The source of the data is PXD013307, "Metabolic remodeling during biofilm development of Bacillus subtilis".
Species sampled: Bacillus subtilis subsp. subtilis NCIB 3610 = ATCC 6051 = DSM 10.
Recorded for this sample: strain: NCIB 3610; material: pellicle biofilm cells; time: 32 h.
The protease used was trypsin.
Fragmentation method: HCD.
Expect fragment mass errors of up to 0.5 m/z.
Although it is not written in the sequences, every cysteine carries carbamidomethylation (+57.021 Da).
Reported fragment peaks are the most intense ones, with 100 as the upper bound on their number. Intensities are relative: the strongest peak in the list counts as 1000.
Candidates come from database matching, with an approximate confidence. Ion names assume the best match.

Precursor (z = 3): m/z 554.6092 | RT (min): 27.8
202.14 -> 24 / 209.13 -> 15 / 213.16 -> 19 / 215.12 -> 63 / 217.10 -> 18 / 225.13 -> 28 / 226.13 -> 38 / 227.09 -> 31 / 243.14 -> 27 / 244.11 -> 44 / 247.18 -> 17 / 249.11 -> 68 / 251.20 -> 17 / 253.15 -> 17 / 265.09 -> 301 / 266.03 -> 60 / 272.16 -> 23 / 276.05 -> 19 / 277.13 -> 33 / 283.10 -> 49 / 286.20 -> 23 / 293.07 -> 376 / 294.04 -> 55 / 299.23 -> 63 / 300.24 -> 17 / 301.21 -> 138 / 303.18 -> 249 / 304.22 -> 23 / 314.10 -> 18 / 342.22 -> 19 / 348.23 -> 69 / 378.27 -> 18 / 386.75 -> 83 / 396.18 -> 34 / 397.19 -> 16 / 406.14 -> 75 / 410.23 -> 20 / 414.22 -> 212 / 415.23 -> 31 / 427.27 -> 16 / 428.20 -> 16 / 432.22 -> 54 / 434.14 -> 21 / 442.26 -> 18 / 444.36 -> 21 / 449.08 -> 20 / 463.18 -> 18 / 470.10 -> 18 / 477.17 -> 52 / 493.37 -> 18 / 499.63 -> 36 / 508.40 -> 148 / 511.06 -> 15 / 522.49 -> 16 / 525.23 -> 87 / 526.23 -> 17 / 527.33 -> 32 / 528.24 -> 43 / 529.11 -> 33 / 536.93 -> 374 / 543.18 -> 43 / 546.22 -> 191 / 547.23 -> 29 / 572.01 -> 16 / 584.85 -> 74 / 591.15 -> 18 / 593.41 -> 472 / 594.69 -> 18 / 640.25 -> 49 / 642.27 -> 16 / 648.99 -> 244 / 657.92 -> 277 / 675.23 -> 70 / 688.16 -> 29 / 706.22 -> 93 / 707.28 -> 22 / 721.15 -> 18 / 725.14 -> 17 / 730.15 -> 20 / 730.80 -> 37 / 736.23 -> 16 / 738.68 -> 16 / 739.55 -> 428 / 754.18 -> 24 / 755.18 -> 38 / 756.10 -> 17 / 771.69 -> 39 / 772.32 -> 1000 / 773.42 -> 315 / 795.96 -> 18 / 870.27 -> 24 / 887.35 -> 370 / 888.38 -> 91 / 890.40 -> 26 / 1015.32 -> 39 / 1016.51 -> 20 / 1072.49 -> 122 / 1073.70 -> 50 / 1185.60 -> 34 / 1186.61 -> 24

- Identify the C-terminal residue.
  R (arginine).

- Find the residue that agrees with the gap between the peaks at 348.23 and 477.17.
  Gap 128.94: glutamate (E), residue mass 129.04.

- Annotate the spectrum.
  303.18 y2; 432.22 y3; 546.22 y4; 675.23 y5; 772.32 y6; 386.75 y6(2+); 887.35 y7; 444.36 y7(2+); 508.40 y8(2+); 1072.49 y9; 536.93 y9(2+); 1185.60 y10; 593.41 y10(2+); 657.92 y11(2+); 739.55 y12(2+); 348.23 b3; 477.17 b4; 890.40 b8; 414.22 y3-18; 648.99 y11-18(2+); 525.23 y13-18(3+) or y13-17(3+); 547.23 y4 iso1; 773.42 y6 iso1; 888.38 y7 iso1; 1186.61 y10 iso1

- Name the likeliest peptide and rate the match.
  ALYELGKDPENEQR
Probability correct: 0.99

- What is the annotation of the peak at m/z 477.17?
  m/z 477.17 is b4: the first 4 residues (ALYE), charge 1+.

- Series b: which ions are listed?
  b3, b4 and b8.

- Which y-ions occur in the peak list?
  y2, y3, y4, y5, y6, y7, y8, y9, y10, y11 and y12.

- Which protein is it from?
  Uncharacterized ABC transporter ATP-binding protein YfmR (yfmR, O06476), residues 104 to 117.